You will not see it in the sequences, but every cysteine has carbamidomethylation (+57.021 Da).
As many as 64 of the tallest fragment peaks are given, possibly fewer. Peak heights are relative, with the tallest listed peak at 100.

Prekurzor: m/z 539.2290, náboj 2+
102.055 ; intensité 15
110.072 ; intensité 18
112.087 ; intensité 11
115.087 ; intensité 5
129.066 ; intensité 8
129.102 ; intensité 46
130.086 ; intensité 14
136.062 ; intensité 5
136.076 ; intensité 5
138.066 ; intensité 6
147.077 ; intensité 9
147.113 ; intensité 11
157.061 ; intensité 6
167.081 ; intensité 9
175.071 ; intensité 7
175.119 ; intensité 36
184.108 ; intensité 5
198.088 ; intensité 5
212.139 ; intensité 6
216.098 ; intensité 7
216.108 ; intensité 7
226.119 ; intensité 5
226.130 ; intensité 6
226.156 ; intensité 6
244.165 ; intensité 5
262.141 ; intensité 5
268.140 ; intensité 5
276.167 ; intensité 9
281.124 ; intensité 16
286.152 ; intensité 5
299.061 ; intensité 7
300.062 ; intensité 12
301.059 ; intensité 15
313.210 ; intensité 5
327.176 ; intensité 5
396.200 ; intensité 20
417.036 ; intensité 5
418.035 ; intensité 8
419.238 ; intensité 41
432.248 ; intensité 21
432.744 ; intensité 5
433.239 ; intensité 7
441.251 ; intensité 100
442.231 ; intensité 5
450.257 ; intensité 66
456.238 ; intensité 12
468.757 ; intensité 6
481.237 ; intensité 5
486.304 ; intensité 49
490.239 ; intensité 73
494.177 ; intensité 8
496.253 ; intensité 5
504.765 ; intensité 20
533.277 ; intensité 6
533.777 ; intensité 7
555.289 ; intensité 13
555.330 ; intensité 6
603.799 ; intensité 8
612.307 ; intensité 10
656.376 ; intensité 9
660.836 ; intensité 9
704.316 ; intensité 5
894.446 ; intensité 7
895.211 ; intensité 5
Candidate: S(+79.97)RTS(+79.97)PITR
Conf.: very likely, 95%
Other candidates: none in contention
PTMs: phosphorylation on S1 and phosphorylation on S4 | Formula: C37H70N14O19P2 | Mass error: +1.6 ppm | Matched intensity: 24% | Source protein: Serine/arginine repetitive matrix protein 2 (SRRM2, Q9UQ35) | Taxon: Homo sapiens | Observed mass: 1076.443 Da | Order not fixed by the main ion series: S1-S4, P5-I6
Annotation:
* 112.09 = imm(R-NH3)
* 175.12 = y1
* 226.13 = b2-H3PO4
* 276.17 = y2
* 327.18 = b3-H3PO4
* 486.30 = y4
* 490.24 = precursor-H3PO4(2+)
* 494.18 = b4-H3PO4
* 555.33 = y5-H3PO4
* 656.38 = y6-H3PO4
* 704.32 = b6-H3PO4

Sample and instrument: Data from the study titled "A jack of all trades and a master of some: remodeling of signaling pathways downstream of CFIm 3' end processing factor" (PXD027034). Sample organism: Homo sapiens. Sample details: material: cultured cells (cell line). The mass spectrometer used for acquisition was Q Exactive HF.